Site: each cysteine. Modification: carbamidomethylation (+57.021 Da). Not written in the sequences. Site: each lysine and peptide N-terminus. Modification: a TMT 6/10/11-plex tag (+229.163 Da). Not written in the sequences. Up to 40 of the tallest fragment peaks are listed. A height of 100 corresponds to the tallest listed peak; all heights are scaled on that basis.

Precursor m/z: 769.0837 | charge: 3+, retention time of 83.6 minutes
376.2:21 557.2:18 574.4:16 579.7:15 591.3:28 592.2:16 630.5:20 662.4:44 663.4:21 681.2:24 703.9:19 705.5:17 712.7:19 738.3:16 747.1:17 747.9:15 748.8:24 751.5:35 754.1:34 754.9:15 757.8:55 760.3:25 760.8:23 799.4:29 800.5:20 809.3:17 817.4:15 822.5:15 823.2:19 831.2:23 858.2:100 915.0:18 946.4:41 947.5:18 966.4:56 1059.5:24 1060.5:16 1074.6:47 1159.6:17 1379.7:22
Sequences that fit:
1) DVLMEEIVANYHANTK, secure
Precursor error: +4.5 ppm | Bonds covered: 11 of 15 | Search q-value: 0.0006 | Taxon: Escherichia coli | Precursor neutral mass: 2304.229 Da | Order not shown by the fragments: D1-L3, A9-Y11
Marked peaks: y_1 (376.2) | y_3 (591.3) | y_4 (662.4) | y_8^2 (574.4) | y_12^2 (809.3) | b_3 (557.2) | b_5 (817.4) | b_6 (946.4) | b_7 (1059.5) | b_8^2 (579.7) | b_11^2 (754.1) | b_12^2 (822.5) | b_13^2 (858.2) | b_14^2 (915.0) | y_5 or b_5-H2O (799.4) | y_4 isotope (663.4) | b_6 isotope (947.5) | b_7 isotope (1060.5)

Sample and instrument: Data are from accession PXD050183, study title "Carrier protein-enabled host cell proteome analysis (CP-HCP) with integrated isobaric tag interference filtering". Sample source (organism): Escherichia coli. Recorded for this sample: strain: DH5-alpha; material: cell lysate digest; medium: LB broth. Cleavage enzyme: trypsin. Recorded with CID fragmentation (instrument: Orbitrap Fusion). Expect fragment mass errors of up to 0.5 m/z.